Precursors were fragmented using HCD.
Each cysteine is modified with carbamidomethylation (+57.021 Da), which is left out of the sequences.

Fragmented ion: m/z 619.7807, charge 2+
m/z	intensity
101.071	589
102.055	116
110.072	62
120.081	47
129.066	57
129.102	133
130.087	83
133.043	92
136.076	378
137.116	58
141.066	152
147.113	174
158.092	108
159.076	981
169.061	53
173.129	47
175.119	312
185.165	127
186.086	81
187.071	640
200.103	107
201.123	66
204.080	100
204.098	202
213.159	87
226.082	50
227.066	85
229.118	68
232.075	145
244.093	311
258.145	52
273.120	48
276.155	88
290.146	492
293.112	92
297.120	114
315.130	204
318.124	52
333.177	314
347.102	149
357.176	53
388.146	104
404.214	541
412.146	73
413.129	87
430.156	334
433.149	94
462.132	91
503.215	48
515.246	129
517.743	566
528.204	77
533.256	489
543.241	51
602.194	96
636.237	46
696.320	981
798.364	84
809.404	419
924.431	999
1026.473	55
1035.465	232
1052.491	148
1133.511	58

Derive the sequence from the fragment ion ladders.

The 2+ precursor at m/z 619.7807 corresponds to a neutral mass of 1237.547 Da.

y ions, from the C-terminus, starting at water plus a proton (19.018):
y1 147.113: +128.095 = K
y2 276.155: +129.042 = E
y3 333.177: +57.022 = G
y4 404.214: +71.037 = A
y5 533.256: +129.042 = E
y6 696.320: +163.064 = Y
y7 809.404: +113.084 = L/I
y8 924.431: +115.027 = D
y9 1052.491: +128.060 = Q
From the last y ion to the intact peptide (MH+): 186.06 = a gap consistent with W, or A + D, or E + G

b series from the N-terminal end, starting value H+ (1.007):
b ion 187.071: +186.064 = a gap consistent with W, or A + D, or E + G
b ion 315.130: +128.059 = Q
b ion 430.156: +115.026 = D
b ion 543.241: +113.085 = L/I

Together the steps give [gap 186.064]QDLYEAGEK, with each open stretch written as its mass. I and L are not distinguished.

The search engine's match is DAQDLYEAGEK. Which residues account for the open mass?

DA accounts for the 186.064 gap (calc. 186.064).
Its calculated mass is 1237.546 Da, and the precursor gives 1237.547.

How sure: confident
Annotated peaks:
| m/z | ion |
|---|---|
| 101.07 | immonium Q |
| 102.06 | immonium E |
| 129.07 | internal AG |
| 129.10 | y1-H2O+ |
| 130.09 | y1-NH3+ |
| 136.08 | immonium Y |
| 147.11 | y1+ |
| 159.08 | a2+ |
| 169.06 | b2-H2O+ |
| 187.07 | b2+ |
| 200.10 | internal AQ |
| 201.12 | internal DL-CO |
| 229.12 | internal DL |
| 244.09 | internal QD |
| 258.15 | y2-H2O+ |
| 276.16 | y2+ |
| 293.11 | internal YE |
| 297.12 | b3-H2O+ |
| 315.13 | b3+ |
| 333.18 | y3+ |
| 357.18 | internal QDL |
| 404.21 | y4+ |
| 412.15 | b4-H2O+ |
| 413.13 | b4-NH3+ |
| 430.16 | b4+ |
| 515.25 | y5-H2O+ |
| 517.74 | y9-H2O++ |
| 533.26 | y5+ |
| 543.24 | b5+ |
| 696.32 | y6+ |
| 809.40 | y7+ |
| 924.43 | y8+ |
| 1035.47 | y9-NH3+ |
| 1052.49 | y9+ |